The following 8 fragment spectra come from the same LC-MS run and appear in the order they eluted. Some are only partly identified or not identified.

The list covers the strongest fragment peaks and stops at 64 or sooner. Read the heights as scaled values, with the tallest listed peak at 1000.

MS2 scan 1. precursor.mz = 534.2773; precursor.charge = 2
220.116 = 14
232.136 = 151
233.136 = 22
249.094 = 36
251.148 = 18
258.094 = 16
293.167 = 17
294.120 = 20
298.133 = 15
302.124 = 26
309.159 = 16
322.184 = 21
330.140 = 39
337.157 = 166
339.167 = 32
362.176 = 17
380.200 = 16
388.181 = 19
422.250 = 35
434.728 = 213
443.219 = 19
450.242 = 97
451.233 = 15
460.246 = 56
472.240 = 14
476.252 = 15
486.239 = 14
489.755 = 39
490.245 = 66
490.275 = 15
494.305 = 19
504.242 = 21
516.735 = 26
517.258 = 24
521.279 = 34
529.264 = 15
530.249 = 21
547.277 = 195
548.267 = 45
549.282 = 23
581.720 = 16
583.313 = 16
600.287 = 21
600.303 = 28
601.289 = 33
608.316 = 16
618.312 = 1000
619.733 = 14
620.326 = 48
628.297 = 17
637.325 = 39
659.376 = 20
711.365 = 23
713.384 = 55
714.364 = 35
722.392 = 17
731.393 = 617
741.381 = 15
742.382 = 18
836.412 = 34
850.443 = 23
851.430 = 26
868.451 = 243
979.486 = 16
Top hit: AQHIASIDGR (99%)
PTMs: none | Chemical formula: C44H74N16O15 | Neutral mass: 1066.540 Da | Termini: one end was not made by the enzyme | Order not shown by the fragments: A1-Q2, I7-D8, G9-R10
Fragment assignments: y2 (232.14); HI internal (251.15); a3 (309.16); HIA internal (322.18); y3-NH3 (330.14); b3 (337.16); y8++ (434.73); y4-NH3 (443.22); b4 (450.24); y4 (460.25); y9-H2O++ (489.76); y9-NH3++ (490.25); b5-NH3 (504.24); b5 (521.28); y5-H2O (529.26); y5-NH3 (530.25); y5 (547.28); y6-H2O (600.30); y6-NH3 (601.29); b6 (608.32); y6 (618.31); y7-H2O (713.38); y7-NH3 (714.36); y7 (731.39); b8 (836.41); y8-H2O (850.44); y8-NH3 (851.43); y8 (868.45); y9-NH3 (979.49)

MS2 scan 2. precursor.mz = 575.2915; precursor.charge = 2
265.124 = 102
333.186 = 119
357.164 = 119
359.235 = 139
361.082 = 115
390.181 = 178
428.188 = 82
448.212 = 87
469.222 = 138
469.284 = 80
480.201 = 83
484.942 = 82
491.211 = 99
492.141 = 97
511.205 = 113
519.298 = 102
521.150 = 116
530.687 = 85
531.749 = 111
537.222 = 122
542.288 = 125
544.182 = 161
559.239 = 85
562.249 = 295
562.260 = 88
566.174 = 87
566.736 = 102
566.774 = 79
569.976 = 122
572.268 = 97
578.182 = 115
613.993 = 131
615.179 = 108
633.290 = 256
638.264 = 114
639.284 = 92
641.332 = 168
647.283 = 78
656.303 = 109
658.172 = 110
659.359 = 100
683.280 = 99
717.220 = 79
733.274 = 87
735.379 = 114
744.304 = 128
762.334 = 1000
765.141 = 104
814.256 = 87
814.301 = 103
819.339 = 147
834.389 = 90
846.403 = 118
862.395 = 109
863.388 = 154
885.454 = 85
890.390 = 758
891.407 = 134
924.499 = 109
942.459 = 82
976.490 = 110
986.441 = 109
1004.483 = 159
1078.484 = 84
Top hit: none found
Neutral mass: 1148.568 Da

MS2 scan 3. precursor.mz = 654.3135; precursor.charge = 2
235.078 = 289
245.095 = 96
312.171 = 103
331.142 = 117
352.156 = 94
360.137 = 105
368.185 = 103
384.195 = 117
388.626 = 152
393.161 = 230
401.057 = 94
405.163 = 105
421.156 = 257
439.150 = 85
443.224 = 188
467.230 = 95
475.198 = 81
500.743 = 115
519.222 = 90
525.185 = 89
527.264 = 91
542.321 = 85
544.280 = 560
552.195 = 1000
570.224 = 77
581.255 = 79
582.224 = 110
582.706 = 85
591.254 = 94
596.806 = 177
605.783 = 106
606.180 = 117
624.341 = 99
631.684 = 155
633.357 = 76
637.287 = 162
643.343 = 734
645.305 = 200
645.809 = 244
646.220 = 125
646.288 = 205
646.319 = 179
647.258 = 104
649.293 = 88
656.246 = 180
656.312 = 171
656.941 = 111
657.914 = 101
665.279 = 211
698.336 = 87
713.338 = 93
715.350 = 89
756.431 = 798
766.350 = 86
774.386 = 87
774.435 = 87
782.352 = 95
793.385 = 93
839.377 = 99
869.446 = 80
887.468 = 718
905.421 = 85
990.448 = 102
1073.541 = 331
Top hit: N[-17.0265]HWMLVTGNPR (75%); else none of these (25%)
Neutral mass: 1306.612 Da
Fragment assignments: b2 (235.08); a3 (393.16); b3 (421.16); y4 (443.22); y5 (544.28); b4 (552.20); y10-H2O++ (596.81); a5 (637.29); y6 (643.34); parent-H2O++ (645.31); parent-NH3++ (645.81); b5-H2O (647.26); b5 (665.28); y7 (756.43); y8-H2O (869.45); y8 (887.47); y9 (1073.54)

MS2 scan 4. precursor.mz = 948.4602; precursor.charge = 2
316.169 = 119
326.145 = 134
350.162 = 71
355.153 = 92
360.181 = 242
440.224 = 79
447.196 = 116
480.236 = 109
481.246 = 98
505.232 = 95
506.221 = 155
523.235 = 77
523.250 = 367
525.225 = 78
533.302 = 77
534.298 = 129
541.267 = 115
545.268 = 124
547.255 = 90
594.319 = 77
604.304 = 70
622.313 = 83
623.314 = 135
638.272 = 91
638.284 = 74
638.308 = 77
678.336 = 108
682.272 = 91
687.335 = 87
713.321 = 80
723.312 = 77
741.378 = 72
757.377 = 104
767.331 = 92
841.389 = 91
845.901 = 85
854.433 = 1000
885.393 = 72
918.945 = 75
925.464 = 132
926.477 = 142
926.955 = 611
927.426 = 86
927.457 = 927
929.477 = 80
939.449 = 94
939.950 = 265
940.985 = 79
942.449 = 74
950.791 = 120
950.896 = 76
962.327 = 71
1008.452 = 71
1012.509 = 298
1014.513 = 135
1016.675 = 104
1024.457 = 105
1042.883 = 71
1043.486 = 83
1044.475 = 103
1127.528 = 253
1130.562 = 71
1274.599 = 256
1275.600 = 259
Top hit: STK[+43.0058]YVFDSAPSHSISAR (35%); else none of these (65%)
Neutral mass: 1894.906 Da
Fragment assignments: b3 (360.18); b4-H2O (505.23); b4-NH3 (506.22); b4 (523.25); YVFD internal (525.23); y5 (533.30); a5 (594.32); b5-H2O (604.30); b5 (622.31); y13-H2O++ (678.34); y13++ (687.34); y7 (757.38); y15-NH3++ (845.90); y8 (854.43); y9 (925.46); parent-H2O++ (939.45); parent-NH3++ (939.95); y10 (1012.51); b9-H2O (1024.46); y11 (1127.53); y12 (1274.60); y12 M+1 (1275.60)

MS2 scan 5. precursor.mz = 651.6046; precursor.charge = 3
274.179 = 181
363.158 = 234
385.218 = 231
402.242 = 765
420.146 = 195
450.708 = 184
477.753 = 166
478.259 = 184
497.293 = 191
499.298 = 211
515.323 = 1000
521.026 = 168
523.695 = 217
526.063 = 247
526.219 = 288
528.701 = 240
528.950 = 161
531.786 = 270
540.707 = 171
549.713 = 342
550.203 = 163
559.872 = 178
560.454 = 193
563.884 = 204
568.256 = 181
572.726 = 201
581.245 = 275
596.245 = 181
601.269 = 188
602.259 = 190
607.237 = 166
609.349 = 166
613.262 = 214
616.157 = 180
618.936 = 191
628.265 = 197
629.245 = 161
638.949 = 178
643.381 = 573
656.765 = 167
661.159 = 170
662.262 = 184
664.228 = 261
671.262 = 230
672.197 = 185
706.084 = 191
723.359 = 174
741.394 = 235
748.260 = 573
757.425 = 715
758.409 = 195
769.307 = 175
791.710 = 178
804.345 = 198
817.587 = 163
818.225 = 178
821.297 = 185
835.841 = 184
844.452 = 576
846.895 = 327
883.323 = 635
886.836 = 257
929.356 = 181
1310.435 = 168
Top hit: YS[+79.9663]PHDWDQSNQLQVR (80%); else none of these (20%)
Neutral mass: 1951.792 Da
Fragment assignments: y3-NH3 (385.22); y3 (402.24); y8-H2O++ (477.75); y8-H2O++ M+1 (478.26); y4 (515.32); b9-H3PO4++ (549.71); y5 (643.38); y6 (757.43); y7 (844.45); b7-H3PO4 (883.32); b10 (1310.44)

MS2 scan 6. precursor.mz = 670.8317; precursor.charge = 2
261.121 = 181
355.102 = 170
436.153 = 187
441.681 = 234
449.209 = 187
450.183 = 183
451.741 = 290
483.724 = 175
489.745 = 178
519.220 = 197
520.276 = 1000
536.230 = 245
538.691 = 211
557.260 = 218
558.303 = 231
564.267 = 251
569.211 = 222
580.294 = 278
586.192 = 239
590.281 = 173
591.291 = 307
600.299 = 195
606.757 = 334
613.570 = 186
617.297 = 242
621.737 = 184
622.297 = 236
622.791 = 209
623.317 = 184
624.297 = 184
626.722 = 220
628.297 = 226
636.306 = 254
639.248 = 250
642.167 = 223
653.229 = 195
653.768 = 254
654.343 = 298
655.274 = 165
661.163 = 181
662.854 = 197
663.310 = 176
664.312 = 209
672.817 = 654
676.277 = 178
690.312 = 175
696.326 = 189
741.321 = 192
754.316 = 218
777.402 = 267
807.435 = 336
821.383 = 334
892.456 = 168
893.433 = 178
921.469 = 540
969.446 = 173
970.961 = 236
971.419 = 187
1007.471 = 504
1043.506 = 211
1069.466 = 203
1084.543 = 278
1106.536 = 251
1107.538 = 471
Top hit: PHVDSVWPFEK (85%); else none of these (15%)
PTMs: none | Chemical formula: C64H89N15O17 | Neutral mass: 1339.649 Da | Order not shown by the fragments: S5-W7, P8-K11
Fragment assignments: b4 (449.21); b6-H2O (617.30); y10++ (622.30); b7 (821.38); y8 (1007.47); y9 (1106.54)

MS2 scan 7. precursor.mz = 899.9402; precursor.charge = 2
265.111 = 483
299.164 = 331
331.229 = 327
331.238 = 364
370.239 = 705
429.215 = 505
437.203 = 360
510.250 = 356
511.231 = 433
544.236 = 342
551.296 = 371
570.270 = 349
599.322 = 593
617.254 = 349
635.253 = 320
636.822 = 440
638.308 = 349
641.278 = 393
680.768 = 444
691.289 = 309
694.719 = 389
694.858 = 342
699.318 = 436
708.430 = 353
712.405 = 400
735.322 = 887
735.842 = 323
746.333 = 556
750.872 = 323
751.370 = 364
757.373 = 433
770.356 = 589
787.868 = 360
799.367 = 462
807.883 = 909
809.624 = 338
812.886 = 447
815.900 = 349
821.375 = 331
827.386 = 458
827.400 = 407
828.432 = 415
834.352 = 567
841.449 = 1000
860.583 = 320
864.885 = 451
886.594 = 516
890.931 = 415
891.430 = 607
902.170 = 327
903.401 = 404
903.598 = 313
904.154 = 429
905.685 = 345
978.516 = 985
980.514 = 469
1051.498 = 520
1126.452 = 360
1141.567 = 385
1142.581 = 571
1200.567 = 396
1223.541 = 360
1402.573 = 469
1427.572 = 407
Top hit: ALNVEMYHEIMHALK (99%)
PTMs: none | Chemical formula: C80H127N21O22S2 | Neutral mass: 1797.866 Da | Termini: one end was not made by the enzyme | Order not shown by the fragments: A1-L2, V4-E5, M11-H12, L14-K15
Fragment assignments: b3 (299.16); y3 (331.24); b5-NH3 (510.25); HEIM internal (511.23); b9++ (544.24); y5 (599.32); y10++ (636.82); y6 (712.41); y12++ (750.87); y12++ M+1 (751.37); b13++ (770.36); y13-NH3++ (799.37); y13++ (807.88); b7 (821.38); y7 (841.45); parent-H2O++ (890.93); parent-NH3++ (891.43); y8 (978.52); y9 (1141.57); b10 (1200.57)

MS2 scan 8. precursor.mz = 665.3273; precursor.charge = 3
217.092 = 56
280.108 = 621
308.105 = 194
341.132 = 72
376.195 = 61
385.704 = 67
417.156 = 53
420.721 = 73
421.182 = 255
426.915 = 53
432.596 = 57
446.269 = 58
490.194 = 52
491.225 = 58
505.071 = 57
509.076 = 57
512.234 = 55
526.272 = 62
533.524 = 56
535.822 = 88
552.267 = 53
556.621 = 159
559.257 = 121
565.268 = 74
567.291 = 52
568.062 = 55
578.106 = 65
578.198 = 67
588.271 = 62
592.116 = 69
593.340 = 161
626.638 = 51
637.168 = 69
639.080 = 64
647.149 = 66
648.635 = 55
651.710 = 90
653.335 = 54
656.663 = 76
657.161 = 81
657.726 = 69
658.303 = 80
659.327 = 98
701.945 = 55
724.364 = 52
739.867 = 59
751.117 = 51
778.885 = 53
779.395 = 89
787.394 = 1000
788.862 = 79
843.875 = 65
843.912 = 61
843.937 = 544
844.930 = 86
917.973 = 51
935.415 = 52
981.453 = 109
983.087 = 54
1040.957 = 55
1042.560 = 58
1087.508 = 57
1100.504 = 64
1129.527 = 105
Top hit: C[+57.0215]FIPSRPEEVGEFWLK (80%); else none of these (20%)
Neutral mass: 1992.960 Da
Fragment assignments: a2 (280.11); b2 (308.11); b3 (421.18); y3 (446.27); y4 (593.34); parent-H2O+++ (659.33); y13-NH3++ (778.89); y6 (779.40); y13++ (787.39); y14++ (843.94)

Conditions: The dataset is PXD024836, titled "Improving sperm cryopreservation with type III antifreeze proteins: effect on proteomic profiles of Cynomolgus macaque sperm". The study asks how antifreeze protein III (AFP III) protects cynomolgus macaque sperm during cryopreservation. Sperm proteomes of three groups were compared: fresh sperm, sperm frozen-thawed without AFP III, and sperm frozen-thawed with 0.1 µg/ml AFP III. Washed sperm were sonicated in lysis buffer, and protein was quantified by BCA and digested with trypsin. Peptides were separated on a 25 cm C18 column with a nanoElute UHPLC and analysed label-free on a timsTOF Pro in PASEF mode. Sample details: organism: Macaca fascicularis; material: sperm. The digest was prepared with trypsin. The instrument in this experiment was timsTOF Pro.